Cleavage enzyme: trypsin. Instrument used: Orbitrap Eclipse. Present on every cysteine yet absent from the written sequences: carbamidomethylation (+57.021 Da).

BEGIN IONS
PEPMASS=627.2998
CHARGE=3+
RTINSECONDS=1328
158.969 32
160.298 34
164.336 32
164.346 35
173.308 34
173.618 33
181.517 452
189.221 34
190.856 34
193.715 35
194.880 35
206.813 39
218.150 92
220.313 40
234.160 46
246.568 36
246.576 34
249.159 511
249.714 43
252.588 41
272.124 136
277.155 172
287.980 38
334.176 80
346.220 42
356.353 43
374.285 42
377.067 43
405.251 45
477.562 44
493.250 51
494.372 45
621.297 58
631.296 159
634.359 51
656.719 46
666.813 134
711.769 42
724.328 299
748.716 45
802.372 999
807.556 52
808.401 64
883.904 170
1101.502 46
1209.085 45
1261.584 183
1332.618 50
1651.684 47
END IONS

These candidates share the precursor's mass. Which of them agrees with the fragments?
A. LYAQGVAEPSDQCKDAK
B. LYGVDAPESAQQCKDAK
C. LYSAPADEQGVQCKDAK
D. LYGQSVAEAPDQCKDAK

Which one? B, LYGVDAPESAQQCKDAK. b and y ions matched to peaks: 5 for A, 11 for B, 5 for C and 6 for D.

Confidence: 99%
Ion assignments:
y(2) 218.150
a(2) 249.159
internal GVD 272.124
b(2) 277.155
b(3) 334.176
y(5) 621.297
y(11)++ 631.296
y(12)++ 666.813
y(13)++ 724.328
y(15)++ 802.372
y(16)++ 883.904
y(11) 1261.584
y(12) 1332.618